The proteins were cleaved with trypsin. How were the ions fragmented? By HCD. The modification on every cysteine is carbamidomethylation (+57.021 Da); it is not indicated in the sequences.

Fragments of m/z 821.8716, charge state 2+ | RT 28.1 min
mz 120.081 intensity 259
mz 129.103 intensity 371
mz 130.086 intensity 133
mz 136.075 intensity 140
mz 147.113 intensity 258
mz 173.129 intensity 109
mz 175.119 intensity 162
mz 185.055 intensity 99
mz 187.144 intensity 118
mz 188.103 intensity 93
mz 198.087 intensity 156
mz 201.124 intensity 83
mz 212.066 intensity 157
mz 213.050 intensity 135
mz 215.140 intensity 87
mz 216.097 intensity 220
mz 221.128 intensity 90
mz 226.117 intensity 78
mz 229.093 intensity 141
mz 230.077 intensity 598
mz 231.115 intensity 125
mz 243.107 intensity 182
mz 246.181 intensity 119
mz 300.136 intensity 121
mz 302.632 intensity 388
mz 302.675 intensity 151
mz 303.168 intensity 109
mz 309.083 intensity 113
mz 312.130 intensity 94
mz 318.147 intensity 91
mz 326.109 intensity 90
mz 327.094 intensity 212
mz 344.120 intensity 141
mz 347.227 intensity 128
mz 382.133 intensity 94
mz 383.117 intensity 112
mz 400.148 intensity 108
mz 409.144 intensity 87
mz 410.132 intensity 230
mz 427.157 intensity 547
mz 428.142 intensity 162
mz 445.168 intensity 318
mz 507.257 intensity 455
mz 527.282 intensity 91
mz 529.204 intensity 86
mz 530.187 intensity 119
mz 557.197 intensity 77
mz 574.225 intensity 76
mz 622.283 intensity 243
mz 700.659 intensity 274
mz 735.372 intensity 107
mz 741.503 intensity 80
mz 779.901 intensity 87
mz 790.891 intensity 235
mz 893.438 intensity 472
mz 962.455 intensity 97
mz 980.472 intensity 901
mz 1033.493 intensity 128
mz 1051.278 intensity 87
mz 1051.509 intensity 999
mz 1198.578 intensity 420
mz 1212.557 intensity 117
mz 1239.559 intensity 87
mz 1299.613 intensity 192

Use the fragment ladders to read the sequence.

The precursor, m/z 821.8716 with charge state 2+, has neutral mass 1641.729 Da.

y ladder from the C-terminus, baseline water + proton = 19.018:
y1 147.113: +128.095 = K
y2 246.181: +99.068 = V
y3 347.227: +101.046 = T
y4 507.257: +160.030 = C(+57.02)
y5 622.283: +115.026 = D
y6 735.372: +113.089 = L/I
y8 893.438: +158.066 = maybe A + S, or G + T; order not shown
y9 980.472: +87.034 = S
y10 1051.509: +71.037 = A
y11 1198.578: +147.069 = F
Last y ion to MH+: 444.16 = a gap that this step does not resolve

b series, N-terminal residue first, counted from a proton (1.007):
b2 230.077: +229.070 = maybe D + N; order not shown
b3 344.120: +114.043 = N
b4 445.168: +101.048 = T

So far the sequence reads [229.070]NTFAS[158.066]LDCTVK, with masses in place of the unread parts. L is written for L/I.

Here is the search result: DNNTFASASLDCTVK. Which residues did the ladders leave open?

Gap 229.070 -> DN (229.070)
Gap 158.066 -> AS (158.069)
Total: 1641.730 Da calculated, 1641.729 Da from the precursor.

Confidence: 99%
Peak identities: 120.081 (imm F), 129.103 (y1-H2O+), 130.086 (y1-NH3+), 147.113 (y1+), 173.129 (SL-CO internal), 188.103 (NT-CO internal), 198.087 (NT-H2O internal), 201.124 (SL internal), 212.066 (b2-H2O+), 213.050 (b2-NH3+), 216.097 (NT internal), 229.093 (NN internal), 230.077 (b2+), 246.181 (y2+), 326.109 (b3-H2O+), 327.094 (b3-NH3+), 344.120 (b3+), 347.227 (y3+), 427.157 (b4-H2O+), 428.142 (b4-NH3+), 445.168 (b4+), 507.257 (y4+), 574.225 (b5-H2O+), 622.283 (y5+), 735.372 (y6+), 893.438 (y8+), 962.455 (y9-H2O+), 980.472 (y9+), 1033.493 (y10-H2O+), 1051.509 (y10+), 1198.578 (y11+)